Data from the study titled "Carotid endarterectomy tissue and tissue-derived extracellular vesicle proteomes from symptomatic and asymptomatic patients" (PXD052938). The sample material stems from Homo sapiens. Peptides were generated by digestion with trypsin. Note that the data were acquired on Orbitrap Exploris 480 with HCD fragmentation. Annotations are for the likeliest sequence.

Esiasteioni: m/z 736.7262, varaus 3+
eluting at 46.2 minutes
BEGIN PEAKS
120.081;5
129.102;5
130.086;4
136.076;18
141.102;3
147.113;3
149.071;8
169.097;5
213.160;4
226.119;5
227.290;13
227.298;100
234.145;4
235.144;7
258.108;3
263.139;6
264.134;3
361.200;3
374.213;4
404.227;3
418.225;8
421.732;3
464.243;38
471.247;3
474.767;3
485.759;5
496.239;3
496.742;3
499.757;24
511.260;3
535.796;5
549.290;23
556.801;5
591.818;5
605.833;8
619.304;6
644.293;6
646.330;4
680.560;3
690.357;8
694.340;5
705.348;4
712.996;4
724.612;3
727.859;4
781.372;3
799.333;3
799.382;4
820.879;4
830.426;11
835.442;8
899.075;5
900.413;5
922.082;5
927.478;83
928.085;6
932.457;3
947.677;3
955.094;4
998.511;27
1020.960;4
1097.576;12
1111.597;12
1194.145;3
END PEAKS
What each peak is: -
Best match: unidentified